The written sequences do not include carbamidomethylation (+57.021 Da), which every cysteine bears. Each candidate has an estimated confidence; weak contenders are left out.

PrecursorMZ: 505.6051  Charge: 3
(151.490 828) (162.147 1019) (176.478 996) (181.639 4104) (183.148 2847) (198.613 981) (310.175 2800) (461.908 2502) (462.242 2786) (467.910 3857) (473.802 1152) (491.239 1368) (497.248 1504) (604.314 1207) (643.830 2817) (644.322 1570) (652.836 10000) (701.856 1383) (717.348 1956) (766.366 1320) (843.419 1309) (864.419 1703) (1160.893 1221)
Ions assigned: 310.18 = y2 +YK | 843.42 = y7 | 604.31 = y11²⁺ | 652.84 = y12²⁺ +P | 467.91 = y13³⁺ +P | 643.83 = y12-H2O²⁺ | 644.32 = y12-NH3²⁺ | 183.15 = a2
Shortlist:
- LPPGLGHTSMTIYK: 0.90
Modified residues: none | Molecular formula: C69H111N17O19S | Monoisotopic mass: 1513.7963 Da | Explained intensity: 52% | Protein match: Transcriptional regulatory protein SIN3 (SIN3, P22579) | Order not shown by the fragments: G4-H7, T8-I12, Y13-K14

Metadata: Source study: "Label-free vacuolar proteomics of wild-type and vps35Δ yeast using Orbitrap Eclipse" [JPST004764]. organism=Saccharomyces cerevisiae. Digested with trypsin. Acquisition: HCD on Orbitrap Eclipse.